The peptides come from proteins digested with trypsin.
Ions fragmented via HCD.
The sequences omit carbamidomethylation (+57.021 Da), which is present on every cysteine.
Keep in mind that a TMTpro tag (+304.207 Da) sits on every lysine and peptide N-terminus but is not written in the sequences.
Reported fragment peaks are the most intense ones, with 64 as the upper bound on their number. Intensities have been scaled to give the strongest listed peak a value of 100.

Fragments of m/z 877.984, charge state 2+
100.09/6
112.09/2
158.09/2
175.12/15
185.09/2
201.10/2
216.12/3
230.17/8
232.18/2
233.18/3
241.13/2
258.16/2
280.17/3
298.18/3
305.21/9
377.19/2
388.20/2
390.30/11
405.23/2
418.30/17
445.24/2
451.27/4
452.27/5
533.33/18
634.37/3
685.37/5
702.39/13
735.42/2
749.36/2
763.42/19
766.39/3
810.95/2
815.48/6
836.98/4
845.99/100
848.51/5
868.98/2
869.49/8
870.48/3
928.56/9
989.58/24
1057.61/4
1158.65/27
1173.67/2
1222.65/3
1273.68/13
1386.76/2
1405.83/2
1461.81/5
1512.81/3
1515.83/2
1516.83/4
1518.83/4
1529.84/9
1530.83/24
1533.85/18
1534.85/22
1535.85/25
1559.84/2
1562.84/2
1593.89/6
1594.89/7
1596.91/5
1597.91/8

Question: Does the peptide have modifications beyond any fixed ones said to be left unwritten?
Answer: Yes (oxidation on M11).

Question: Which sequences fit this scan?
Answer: IDTEILPSLFM[Oxidation]R
Match probability: 0.90

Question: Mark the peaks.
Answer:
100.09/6 n/a
112.09/2 Imm-R-NH3
158.09/2 y1-NH3
175.12/15 y1
185.09/2 n/a
201.10/2 n/a
216.12/3 n/a
230.17/8 n/a
232.18/2 n/a
233.18/3 n/a
241.13/2 n/a
258.16/2 y2-CH4SO
280.17/3 internal LPS-H2O
298.18/3 internal LPS
305.21/9 cleaved tag
377.19/2 n/a
388.20/2 n/a
390.30/11 a1
405.23/2 y3-CH4SO
418.30/17 b1
445.24/2 internal PSLF
451.27/4 n/a
452.27/5 n/a
533.33/18 b2
634.37/3 b3
685.37/5 n/a
702.39/13 y6-CH4SO
735.42/2 a4
749.36/2 y6-NH3
763.42/19 b4
766.39/3 y6
810.95/2 n/a
815.48/6 y7-CH4SO
836.98/4 n/a
845.99/100 precursor-CH4SO 2+
848.51/5 n/a
868.98/2 precursor-H2O 2+
869.49/8 n/a
870.48/3 n/a
928.56/9 y8-CH4SO
989.58/24 b6
1057.61/4 y9-CH4SO
1158.65/27 y10-CH4SO
1173.67/2 b8
1222.65/3 y10
1273.68/13 y11-CH4SO
1386.76/2 n/a
1405.83/2 n/a
1461.81/5 n/a
1512.81/3 n/a
1515.83/2 n/a
1516.83/4 n/a
1518.83/4 n/a
1529.84/9 n/a
1530.83/24 n/a
1533.85/18 n/a
1534.85/22 n/a
1535.85/25 n/a
1559.84/2 n/a
1562.84/2 b11-H2O
1593.89/6 n/a
1594.89/7 n/a
1596.91/5 n/a
1597.91/8 n/a

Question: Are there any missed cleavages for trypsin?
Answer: The peptide contains none.

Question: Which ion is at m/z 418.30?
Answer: The signal at m/z 418.30 is annotated b1: the first residue (I), charge 1+.

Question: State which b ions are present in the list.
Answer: b1, b2, b3, b4, b6 and b8.

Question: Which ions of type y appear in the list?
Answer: y1, y6 and y10.